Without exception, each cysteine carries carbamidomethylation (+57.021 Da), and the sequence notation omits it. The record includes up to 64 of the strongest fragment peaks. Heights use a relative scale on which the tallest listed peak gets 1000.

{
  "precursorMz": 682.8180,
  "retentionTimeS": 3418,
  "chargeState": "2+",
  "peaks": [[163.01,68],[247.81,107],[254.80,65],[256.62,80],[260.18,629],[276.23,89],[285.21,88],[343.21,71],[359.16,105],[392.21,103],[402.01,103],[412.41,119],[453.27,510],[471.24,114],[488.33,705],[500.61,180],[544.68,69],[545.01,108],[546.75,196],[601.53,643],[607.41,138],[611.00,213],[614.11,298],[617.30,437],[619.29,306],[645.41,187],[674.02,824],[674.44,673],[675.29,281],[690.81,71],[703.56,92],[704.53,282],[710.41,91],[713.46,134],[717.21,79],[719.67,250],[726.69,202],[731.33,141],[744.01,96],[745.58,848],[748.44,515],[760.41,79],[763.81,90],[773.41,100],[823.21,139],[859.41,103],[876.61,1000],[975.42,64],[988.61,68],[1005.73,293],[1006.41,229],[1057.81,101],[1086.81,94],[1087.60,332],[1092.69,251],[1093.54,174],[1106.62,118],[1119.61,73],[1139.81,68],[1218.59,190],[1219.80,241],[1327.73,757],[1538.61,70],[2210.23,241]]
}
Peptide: SGQSEMQEEVLK
How sure: 0.99
Also possible: none
Mods: none | Chemical formula: C55H93N15O23S | Theoretical neutral mass: 1363.6289 Da | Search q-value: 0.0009
Annotated peaks: 260.18 (y2); 359.16 (y3); 488.33 (y4); 617.30 (y5); 745.58 (y6); 876.61 (y7); 1005.73 (y8); 1092.69 (y9); 546.75 (y9 2+); 611.00 (y10 2+); 748.44 (b7); 1006.41 (b9); 1218.59 (b11); 343.21 (b4-NH3); 471.24 (b5-H2O); 731.33 (b7-NH3); 859.41 (b8-H2O); 1087.60 (b10-H2O); 674.02 (prec-H2O 2+); 1093.54 (y9 13C)

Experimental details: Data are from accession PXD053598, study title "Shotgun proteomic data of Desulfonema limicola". Source organism: Desulfonema limicola str. Jadebusen. Experimental condition: strain: Jadebusen; material: cells; extract: whole-cell urea/thiourea lysate, tryptic in-solution digest (shotgun). The proteins were cleaved with trypsin. Mass spectrometer: Bruker Daltonics amaZon series. The fragment scans are low resolution (about ±0.5 m/z).